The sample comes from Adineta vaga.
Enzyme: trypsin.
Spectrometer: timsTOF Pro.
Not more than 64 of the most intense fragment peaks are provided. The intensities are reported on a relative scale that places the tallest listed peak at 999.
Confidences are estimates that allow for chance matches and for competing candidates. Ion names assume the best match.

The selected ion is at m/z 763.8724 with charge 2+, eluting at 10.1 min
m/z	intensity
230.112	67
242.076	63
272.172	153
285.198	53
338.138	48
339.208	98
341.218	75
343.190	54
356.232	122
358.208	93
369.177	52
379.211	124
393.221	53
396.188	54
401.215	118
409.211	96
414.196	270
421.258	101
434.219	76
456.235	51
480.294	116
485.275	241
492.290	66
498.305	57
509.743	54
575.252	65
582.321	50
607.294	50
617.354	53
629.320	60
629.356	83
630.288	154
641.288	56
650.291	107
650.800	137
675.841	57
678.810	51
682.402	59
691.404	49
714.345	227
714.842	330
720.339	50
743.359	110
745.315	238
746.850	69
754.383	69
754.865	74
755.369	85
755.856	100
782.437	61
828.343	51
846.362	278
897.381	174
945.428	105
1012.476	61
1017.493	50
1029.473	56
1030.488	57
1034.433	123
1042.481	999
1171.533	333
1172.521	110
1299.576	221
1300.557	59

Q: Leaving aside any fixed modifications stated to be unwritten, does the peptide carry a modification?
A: Modifications to report: none.

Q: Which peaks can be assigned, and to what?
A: 1042.481 = y9, 1171.533 = y10, 714.842 = y12²⁺ isotope, 846.362 = y7, 485.275 = b4, 745.315 = y6, 714.345 = y12²⁺, 1299.576 = y11, 630.288 = y5, 272.172 = y2, 356.232 = b3, 401.215 = y3, 650.291 = y11²⁺, 945.428 = y8, 339.208 = b3-NH3, 755.369 = precursor-NH3²⁺, 754.865 = precursor-H2O²⁺, 782.437 = b7, 641.288 = y11-H2O²⁺, 828.343 = y7-H2O, 582.321 = b5

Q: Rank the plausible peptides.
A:
  VKQEPVTDNDEPR, 99%

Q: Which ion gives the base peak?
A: The peak at m/z 1042.481 belongs to y9, i.e. the last 9 residues (PVTDNDEPR), charge 1+.